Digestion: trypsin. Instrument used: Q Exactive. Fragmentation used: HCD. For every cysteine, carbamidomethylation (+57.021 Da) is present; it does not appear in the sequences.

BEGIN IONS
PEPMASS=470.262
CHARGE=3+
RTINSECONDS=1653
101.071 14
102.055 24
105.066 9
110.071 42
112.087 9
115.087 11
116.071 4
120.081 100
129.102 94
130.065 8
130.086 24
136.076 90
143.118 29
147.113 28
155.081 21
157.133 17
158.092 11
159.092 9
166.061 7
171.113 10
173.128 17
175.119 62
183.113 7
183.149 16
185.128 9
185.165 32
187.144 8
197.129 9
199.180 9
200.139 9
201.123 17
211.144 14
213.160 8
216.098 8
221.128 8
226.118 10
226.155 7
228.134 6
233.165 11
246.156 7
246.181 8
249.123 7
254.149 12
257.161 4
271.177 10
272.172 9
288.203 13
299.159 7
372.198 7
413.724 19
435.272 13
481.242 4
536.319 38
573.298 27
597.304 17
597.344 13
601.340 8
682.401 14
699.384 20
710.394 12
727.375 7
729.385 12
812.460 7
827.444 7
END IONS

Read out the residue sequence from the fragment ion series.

Precursor m/z 470.262 at 3+ works out to 1407.764 Da neutral mass.

Stepping through the y ions from the C-terminus, beginning from water plus a proton (19.018):
y1 175.119: +156.101 = R
y2 288.203: +113.084 = L/I
y3 435.272: +147.069 = F
y4 536.319: +101.047 = T
y5 699.384: +163.065 = Y
y6 812.460: +113.076 = L/I
What remains between the final y ion and the whole peptide (MH+)? 596.31 = a gap that this step does not resolve

b ladder as read from the N-terminus, with a proton (1.007) as the base:
b2 216.098: +215.091 = a gap that could be N + T, or Q + S
b3 372.198: +156.100 = R
b5 597.304: +225.106 = a gap that could be P + Q
b6 710.394: +113.090 = L/I

Together the steps give <gap 215.091>R<gap 225.106>LYTFLR, with each open stretch written as its mass. I and L are not distinguished.

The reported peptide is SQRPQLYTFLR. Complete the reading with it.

The gap of 215.091 is SQ, calculated 215.091.
The gap of 225.106 is PQ, calculated 225.111.
Calculated mass 1407.762 Da; observed 1407.764 Da.

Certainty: very high
Assigned peaks: y_1 = 175.12; y_2 = 288.20; y_3 = 435.27; y_4 = 536.32; y_5 = 699.38; y_6 = 812.46; y_9++ = 597.34; b_2 = 216.10; b_3 = 372.20; b_5 = 597.30; b_5++ = 299.16; b_6 = 710.39; y_1-NH3 = 158.09; y_2-NH3 = 271.18; a_6 = 682.40; imm(Q) = 101.07; imm(R-NH3) = 112.09; imm(F) = 120.08; imm(Y) = 136.08